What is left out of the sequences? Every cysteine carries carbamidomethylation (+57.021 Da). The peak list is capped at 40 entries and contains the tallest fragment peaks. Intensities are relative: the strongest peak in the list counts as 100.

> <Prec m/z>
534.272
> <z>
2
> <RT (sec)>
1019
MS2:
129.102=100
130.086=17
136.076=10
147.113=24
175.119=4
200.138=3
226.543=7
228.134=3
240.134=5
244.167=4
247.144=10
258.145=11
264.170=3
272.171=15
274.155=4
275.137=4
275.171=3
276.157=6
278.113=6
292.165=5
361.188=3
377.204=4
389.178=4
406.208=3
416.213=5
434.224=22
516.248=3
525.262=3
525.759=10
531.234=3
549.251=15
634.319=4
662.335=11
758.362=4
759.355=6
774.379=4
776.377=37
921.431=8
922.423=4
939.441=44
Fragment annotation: 129.102: y1-H2O, 130.086: y1-NH3, 136.076: imm. Y, 147.113: y1, 200.138: int(NI-CO), 228.134: int(NI), 258.145: y2-H2O, 264.170: a2, 274.155: b2-H2O, 275.137: b2-NH3, 276.157: y2, 278.113: int(YN), 292.165: b2, 377.204: y3, 389.178: b3-NH3, 406.208: b3, 416.213: y4-H2O, 434.224: y4, 525.262: precursor-H2O²⁺, 525.759: precursor-NH3²⁺, 531.234: y5-H2O, 549.251: y5, 634.319: b5, 662.335: y6, 758.362: y7-H2O, 759.355: y7-NH3, 774.379: b7-H2O, 776.377: y7, 921.431: b8, 939.441: y8
First choice: KYNIDGTEK
Match probability: 99%
Explained intensity: 87%
Cleavages seen: 8 of 8
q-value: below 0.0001
Organism: Fervidobacterium pennivorans
Neutral mass: 1066.529 Da
Specificity: one end was not made by the enzyme

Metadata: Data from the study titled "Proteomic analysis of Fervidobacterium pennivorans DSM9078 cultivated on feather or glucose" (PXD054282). Source species: Fervidobacterium pennivorans DSM 9078. Sample conditions: strain: DSM 9078; genome: CP003260. Proteins were digested with trypsin. Which instrument? Orbitrap Exploris 480.